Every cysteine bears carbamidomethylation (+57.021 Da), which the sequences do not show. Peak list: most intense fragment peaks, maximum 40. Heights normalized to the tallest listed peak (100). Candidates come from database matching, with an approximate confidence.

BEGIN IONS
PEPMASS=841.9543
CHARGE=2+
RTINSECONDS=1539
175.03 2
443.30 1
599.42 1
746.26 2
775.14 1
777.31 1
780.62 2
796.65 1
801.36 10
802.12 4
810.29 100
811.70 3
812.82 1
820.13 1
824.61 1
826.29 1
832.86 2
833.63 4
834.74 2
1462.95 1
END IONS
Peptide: no reliable match
Measured neutral mass: 1681.894 Da

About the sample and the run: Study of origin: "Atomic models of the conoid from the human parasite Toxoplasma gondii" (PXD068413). Origin (species): Toxoplasma gondii. Cryo-EM structures of the Toxoplasma gondii conoid complexes were determined and conoid proteins identified. Proteomics of isolated conoid preparations (gel-separated, pooled sections) supported protein identification; a single run is deposited. The peptides come from proteins digested with trypsin. Instrument = Orbitrap Eclipse. Fragment tolerance: 0.5 m/z.